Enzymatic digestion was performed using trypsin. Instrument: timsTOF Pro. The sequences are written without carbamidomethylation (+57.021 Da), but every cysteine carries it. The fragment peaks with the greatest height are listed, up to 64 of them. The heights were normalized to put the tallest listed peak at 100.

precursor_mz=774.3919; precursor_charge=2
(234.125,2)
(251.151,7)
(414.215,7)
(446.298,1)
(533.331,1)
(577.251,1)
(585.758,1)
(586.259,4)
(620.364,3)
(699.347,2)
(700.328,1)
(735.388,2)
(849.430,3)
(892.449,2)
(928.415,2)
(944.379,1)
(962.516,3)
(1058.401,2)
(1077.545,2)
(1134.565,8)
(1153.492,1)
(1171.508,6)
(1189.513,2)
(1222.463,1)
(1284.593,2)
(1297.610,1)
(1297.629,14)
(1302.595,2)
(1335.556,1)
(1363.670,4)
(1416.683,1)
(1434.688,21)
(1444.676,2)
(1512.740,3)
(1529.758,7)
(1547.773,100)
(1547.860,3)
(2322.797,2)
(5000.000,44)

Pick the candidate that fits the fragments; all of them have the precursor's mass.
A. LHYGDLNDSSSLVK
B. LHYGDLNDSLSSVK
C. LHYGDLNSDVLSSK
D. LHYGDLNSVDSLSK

Answer: A

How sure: 99%
Explained peaks:
1547.773: prec+
1434.688: y13+
1297.629: y12+
1134.565: y11+
414.215: b3+
251.151: b2+
1171.508: b11-H2O+
586.259: b5+
962.516: y9+
620.364: y6+
849.430: y8+
928.415: b8+
1284.593: b12-H2O+
735.388: y7+
1302.595: b12+
699.347: b6+
1077.545: y10+
1189.513: b11+
1416.683: y13-H2O+
446.298: y4+
533.331: y5+